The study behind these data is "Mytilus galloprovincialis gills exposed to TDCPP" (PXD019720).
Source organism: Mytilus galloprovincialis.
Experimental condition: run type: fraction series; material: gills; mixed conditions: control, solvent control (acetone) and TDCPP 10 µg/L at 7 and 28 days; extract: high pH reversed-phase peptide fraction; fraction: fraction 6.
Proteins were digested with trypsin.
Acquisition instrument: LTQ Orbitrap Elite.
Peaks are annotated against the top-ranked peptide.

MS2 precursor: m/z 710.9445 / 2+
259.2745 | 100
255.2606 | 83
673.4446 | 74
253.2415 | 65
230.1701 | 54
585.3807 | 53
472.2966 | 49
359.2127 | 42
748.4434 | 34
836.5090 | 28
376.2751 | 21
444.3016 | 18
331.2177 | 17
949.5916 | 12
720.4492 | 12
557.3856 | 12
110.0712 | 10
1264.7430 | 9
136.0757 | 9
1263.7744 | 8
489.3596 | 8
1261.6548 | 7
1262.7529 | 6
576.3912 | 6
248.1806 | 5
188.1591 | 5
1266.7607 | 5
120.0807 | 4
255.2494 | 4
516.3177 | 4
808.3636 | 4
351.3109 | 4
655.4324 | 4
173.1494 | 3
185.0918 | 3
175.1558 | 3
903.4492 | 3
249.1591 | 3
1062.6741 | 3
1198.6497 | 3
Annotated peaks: {"y1": 376.2751, "y2": 489.3596, "y3": 576.3912, "y4": 673.4446, "y5": 836.5090, "y6": 949.5916, "y7": 1062.6741, "b1": 359.2127, "b2": 472.2966, "b3": 585.3807, "b4": 748.4434, "y4-H2O": 655.4324, "a1": 331.2177, "a2": 444.3016, "a3": 557.3856, "a4": 720.4492, "internal PS": 185.0918, "imm Y": 136.0757, "cleaved tag": 230.1701}
Proposed sequence: (+229.16)-EILYPSLK(+229.16) (99%)
Modified residues: a TMT 6/10/11-plex tag on the N-terminus and a TMT 6/10/11-plex tag on K8; Formula: C62[13C]8H115N11[15N]2O17; Calculated monoisotopic mass: 1419.8743 Da; Mass error: +0.1 ppm; Intensity explained: 58%; Cleavages seen: 7 of 7; Protein's organism: Mytilus galloprovincialis